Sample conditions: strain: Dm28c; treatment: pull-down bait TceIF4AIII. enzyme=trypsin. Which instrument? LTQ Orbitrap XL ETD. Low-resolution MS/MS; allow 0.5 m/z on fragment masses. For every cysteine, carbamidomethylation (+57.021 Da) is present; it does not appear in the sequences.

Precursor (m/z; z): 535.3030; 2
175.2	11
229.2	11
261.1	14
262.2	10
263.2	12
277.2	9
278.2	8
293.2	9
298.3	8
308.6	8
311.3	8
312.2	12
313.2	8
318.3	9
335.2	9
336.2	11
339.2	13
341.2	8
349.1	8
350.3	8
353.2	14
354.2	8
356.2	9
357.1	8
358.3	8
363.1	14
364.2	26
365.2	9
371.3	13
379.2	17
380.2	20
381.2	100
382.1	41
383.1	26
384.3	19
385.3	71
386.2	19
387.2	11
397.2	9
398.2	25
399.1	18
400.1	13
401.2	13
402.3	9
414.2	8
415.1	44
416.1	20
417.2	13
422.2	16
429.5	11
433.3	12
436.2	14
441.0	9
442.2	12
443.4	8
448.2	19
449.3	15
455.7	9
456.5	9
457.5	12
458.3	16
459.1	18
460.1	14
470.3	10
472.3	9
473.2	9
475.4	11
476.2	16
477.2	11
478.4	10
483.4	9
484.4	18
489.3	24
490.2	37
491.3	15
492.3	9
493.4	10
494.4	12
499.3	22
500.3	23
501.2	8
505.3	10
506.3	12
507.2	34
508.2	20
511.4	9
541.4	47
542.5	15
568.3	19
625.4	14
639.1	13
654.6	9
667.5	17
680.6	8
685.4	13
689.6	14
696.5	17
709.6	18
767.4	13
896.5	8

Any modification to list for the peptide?
No, there is none to report.

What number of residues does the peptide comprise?
10 residues.

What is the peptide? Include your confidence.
{"EGTQLGVPIR": "99%"}

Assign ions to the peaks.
[(175.2, "y1"), (385.3, "y3"), (484.4, "y4"), (541.4, "y5"), (654.6, "y6"), (685.4, "b7"), (398.2, "b4-H2O"), (568.3, "b6-H2O"), (386.2, "y3+i"), (542.5, "y5+i")]

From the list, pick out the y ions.
y1, y3, y4, y5 and y6.

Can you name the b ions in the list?
b7.

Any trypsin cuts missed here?
Missed cleavages: none.